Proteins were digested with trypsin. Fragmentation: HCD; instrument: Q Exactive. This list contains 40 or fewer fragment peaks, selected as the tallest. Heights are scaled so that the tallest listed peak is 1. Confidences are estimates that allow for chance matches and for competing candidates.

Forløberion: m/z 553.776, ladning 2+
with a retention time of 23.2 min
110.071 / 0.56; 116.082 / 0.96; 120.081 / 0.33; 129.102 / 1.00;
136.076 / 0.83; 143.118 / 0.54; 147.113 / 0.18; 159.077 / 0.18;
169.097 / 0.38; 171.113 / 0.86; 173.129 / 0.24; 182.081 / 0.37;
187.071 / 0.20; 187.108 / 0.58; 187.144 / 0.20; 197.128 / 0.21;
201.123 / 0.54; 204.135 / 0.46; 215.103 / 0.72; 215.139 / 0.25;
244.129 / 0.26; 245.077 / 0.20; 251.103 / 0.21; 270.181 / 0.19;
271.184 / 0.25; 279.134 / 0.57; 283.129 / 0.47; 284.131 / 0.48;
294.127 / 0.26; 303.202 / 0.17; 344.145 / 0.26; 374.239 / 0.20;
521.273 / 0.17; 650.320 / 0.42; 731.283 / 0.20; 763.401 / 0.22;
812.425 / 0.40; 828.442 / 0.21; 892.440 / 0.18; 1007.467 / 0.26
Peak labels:
mz,ion
147.113,y1
204.135,y2
303.202,y3
374.239,y4
521.273,y5
650.320,y6
763.401,y7
892.440,y8
1007.467,y9
215.103,b2
344.145,b3
129.102,y1-H2O
828.442,y8-CH4SO
187.108,a2
Peptide: VDELEM[+15.9949]AVGK
Match confidence: 99%
Mods: oxidation on M6
Chemical formula: C46H79N11O18S
Monoisotopic mass: 1105.5325 Da
Explained intensity: 33%
Backbone bonds with an ion: 9 of 9
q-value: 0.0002
Precursor neutral mass: 1105.537 Da
Order not shown by the fragments: none